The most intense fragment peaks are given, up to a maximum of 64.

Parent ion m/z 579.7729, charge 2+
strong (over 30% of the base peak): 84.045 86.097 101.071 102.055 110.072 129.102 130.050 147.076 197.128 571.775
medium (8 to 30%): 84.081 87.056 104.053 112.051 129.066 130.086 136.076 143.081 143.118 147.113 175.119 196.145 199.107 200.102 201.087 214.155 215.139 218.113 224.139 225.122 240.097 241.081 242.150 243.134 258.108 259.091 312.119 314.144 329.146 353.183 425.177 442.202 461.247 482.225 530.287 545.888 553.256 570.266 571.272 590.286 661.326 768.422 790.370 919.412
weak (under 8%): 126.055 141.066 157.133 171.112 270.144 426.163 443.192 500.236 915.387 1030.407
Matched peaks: 147.076 y1 +Q; 218.113 y2 +A; 243.134 b2 +EL; 500.236 b4 +QE; 571.272 b5 +A; 129.066 y1-H2O; 130.050 y1-NH3; 200.102 y2-H2O; 201.087 y2-NH3; 314.144 y3-H2O; 442.202 y4-H2O; 443.192 y4-NH3; 225.122 b2-H2O; 353.183 b3-H2O; 482.225 b4-H2O; 553.256 b5-H2O; 102.055 a1; 215.139 a2; 329.146 internal QEA; 84.045 imm(E-H2O); 86.097 imm(L/I); 87.056 imm(N); 101.071 imm(Q)
Suggested sequence: ELQEAQQNAQ, probability 99%
Elemental formula: C46H75N15O20; Precursor error: -0.0 ppm; Intensity explained: 47%; Bonds covered: 5 of 9; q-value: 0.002; Precursor neutral mass: 1157.531 Da; Order not shown by the fragments: E1-L2, Q3-E4, Q6-N8

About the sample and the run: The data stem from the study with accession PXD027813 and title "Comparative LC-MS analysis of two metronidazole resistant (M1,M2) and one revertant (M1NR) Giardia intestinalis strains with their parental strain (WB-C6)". Material from Giardia lamblia ATCC 50803 was analysed. Sample details: material: trophozoite cells; medium: TYI-S-33; strain: WB-C6; genotype: parental, metronidazole sensitive. The protein sample was treated with trypsin for digestion. The spectra come from Q Exactive Plus, and fragmentation was by HCD.